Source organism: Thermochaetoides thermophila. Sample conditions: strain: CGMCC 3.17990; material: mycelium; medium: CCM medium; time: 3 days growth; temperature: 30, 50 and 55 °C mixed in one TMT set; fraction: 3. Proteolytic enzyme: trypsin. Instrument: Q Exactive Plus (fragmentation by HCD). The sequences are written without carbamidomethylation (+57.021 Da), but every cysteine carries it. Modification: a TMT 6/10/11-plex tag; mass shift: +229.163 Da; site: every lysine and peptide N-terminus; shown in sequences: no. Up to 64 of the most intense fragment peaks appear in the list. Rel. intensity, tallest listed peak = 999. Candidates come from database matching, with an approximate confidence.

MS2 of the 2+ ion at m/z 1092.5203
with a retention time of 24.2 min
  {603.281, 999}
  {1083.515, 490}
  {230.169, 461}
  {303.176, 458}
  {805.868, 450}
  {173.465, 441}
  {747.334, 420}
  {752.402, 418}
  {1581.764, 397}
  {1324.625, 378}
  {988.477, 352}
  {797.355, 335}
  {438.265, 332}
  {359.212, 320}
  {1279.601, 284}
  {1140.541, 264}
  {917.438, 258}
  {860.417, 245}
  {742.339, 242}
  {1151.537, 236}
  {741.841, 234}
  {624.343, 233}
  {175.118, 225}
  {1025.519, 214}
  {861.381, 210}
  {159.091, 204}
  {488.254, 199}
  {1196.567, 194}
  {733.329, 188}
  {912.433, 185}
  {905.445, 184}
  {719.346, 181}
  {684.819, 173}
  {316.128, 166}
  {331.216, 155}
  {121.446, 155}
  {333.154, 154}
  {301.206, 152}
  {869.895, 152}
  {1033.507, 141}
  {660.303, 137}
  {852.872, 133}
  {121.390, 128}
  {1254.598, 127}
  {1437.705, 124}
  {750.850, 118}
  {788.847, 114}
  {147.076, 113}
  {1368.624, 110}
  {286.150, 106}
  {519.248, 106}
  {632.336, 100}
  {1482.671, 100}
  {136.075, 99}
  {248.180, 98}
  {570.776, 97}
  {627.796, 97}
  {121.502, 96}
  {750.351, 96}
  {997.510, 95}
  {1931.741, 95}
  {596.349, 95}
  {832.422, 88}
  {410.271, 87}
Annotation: y1 = 175.118; y2 = 303.176; y4 = 519.248; y5 = 632.336; y7 = 905.445; y8 = 1033.507; y9 = 1196.567; y11 = 1324.625; y12 = 1437.705; y14 = 1581.764; b1 = 359.212; b2 = 488.254; b3 = 603.281; b4 = 660.303; b5 = 747.334; b6 = 860.417; b7 = 917.438; b8 = 988.477; b9 = 1151.537; b10 = 1279.601; y2-NH3 = 286.150; a1 = 331.216; a6 = 832.422; prec-H2O(2+) = 1083.515; Y immonium = 136.075; W immonium = 159.091; intact tag = 230.169
Putative peptide: EEDGSIGAYQWSLSEQR (0.99)
Elemental formula: C91[13C]4H143N24[15N]O34
Error: -3.4 ppm
Protein: Putative ubiquitin binding protein (CTHT_0004050, G0RZS8)
Location: 375-391
Neutral mass: 2183.026 Da